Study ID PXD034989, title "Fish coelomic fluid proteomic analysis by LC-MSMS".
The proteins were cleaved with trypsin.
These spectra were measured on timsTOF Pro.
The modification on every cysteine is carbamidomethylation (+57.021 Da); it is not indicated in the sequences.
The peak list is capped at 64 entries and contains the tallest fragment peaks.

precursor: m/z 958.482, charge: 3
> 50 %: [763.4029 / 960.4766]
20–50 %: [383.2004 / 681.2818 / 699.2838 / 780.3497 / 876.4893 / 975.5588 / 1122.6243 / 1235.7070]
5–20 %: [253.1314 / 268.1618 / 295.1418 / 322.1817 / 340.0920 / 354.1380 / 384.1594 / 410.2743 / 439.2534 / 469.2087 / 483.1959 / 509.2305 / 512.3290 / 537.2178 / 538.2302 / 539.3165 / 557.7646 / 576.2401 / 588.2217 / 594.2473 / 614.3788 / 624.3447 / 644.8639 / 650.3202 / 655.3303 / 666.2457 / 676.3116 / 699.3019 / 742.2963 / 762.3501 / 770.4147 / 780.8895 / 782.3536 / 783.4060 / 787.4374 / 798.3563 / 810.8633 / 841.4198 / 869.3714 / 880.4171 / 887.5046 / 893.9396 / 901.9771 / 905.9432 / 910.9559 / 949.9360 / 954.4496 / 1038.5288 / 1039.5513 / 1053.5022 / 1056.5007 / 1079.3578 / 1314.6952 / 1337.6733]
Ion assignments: 322.1817 = y(2); 650.3202 = y(5); 763.4029 = y(6); 876.4893 = y(7); 975.5588 = y(8); 1122.6243 = y(9); 1235.7070 = y(10); 910.9559 = y(15)++; 960.4766 = y(16)++; 1038.5288 = y(18)++; 699.3019 = b(8); 798.3563 = b(9); 954.4496 = b(11); 1053.5022 = b(12); 901.9771 = y(15)-H2O++; 537.2178 = b(6)-H2O; 594.2473 = b(7)-H2O; 681.2818 = b(8)-H2O; 780.3497 = b(9)-H2O; 880.4171 = b(10)-NH3
Suggested sequence: (pyro)-QIDAGSGSVVGVNNNNEIFVLIDNVFR
Confidence: 90%
PTMs: cyclisation to pyroglutamate on the N-terminus; Elemental formula: C126H197N35O42; Calculated mass: 2872.4355 Da; Intensity explained: 47%; Backbone bonds with an ion: 11 of 26; Source protein: Fish-egg lectin-like (LOC113054166, A0A6P6KSN4); Neutral mass: 2872.424 Da